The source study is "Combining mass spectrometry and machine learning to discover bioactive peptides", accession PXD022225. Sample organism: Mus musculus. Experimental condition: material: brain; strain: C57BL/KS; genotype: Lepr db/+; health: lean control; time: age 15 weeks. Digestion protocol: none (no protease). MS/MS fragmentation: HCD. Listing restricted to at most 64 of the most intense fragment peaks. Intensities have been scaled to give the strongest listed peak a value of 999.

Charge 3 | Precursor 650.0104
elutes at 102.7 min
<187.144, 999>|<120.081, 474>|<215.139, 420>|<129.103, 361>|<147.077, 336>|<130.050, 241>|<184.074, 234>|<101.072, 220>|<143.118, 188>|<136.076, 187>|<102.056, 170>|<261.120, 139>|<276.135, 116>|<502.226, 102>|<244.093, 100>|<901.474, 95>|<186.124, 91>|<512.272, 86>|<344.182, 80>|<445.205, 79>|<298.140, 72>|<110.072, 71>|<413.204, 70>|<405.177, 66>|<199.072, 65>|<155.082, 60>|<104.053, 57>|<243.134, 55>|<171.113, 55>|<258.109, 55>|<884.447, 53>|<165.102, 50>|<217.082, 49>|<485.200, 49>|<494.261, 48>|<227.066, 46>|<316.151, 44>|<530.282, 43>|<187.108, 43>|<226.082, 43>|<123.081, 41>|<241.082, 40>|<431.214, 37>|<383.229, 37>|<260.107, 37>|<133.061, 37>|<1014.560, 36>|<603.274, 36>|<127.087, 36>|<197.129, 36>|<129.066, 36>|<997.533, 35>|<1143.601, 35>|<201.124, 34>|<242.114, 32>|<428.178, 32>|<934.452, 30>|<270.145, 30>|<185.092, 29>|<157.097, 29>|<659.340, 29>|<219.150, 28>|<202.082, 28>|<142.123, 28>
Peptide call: TLESVFQELGKLTGPSNQ, confident
Mods: none
Molecular formula: C85H138N22O30
Theoretical neutral mass: 1946.9949 Da
Intensity explained: 82%
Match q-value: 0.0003
Source protein: Secretogranin-2 (Scg2, Q03517)
Organism: Mus musculus
Neutral mass: 1947.009 Da
Identified fragments: 101.072 (immonium Q), 102.056 (immonium E), 120.081 (immonium F), 127.087 (int(GP-CO)), 129.066 (y1-H2O), 130.050 (y1-NH3), 143.118 (int(LG-CO)), 147.077 (y1), 155.082 (int(GP)), 157.097 (int(PS-CO)), 171.113 (int(LG)), 184.074 (int(SN-H2O)), 185.092 (int(PS)), 186.124 (int(GK)), 187.108 (int(SV)), 187.144 (a2), 197.129 (b2-H2O), 199.072 (int(ES-H2O)), 202.082 (int(SN)), 215.139 (b2), 217.082 (int(ES)), 242.114 (int(GPS)), 243.134 (int(LE)), 244.093 (y2-NH3), 258.109 (int(QE)), 261.120 (y2), 276.135 (int(FQ)), 298.140 (int(ESV-H2O)), 316.151 (int(ESV)), 344.182 (b3), 405.177 (int(FQE)), 413.204 (b4-H2O), 428.178 (y4-NH3), 431.214 (b4), 445.205 (y4), 485.200 (y5-NH3), 502.226 (y5), 512.272 (b5-H2O), 530.282 (b5), 603.274 (y6), 659.340 (b6-H2O), 884.447 (y9-NH3), 901.474 (y9), 934.452 (b8), 997.533 (y10-NH3), 1014.560 (y10), 1143.601 (y11)